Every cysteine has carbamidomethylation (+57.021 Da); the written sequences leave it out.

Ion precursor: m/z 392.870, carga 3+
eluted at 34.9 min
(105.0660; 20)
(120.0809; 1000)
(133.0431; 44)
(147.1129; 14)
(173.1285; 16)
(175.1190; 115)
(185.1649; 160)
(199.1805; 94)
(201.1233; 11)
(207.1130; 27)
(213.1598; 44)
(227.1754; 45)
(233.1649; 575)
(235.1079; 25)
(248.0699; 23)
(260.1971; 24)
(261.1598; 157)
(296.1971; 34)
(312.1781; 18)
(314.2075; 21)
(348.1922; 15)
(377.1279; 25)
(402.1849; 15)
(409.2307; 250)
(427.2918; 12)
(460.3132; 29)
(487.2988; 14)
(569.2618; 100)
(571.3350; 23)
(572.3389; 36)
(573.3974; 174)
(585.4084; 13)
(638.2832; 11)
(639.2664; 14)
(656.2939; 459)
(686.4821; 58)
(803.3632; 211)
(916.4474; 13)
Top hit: FLLFSCPHR
Confidence: 99%
Calculated mass: 1175.5910 Da; Matched intensity: 82%; Backbone bonds with an ion: 7 of 8; Taxon: Homo sapiens; Order not shown by the fragments: F1-L2
Explained peaks: imm. F 120.0809, imm. C(cam) 133.0431, y_1 175.1190, internal LL-CO 199.1805, internal FS-CO 207.1130, internal LL 227.1754, a_2 233.1649, internal FS 235.1079, internal SC 248.0699, b_2 261.1598, y_2 312.1781, internal LFS 348.1922, y_6²⁺ 402.1849, y_3 409.2307, y_4 569.2618, y_5-H2O 638.2832, y_5-NH3 639.2664, y_5 656.2939, y_6 803.3632, y_7 916.4474

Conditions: In terms of species, the sample is from Homo sapiens. Sample details: clinical group: histologically normal; time: adult; material: monocytes; extract: basic reversed-phase peptide fractionation; method: basic reversed-phase fractionation, LTQ Orbitrap Velos; fraction: 04. Fragmentation mode: HCD.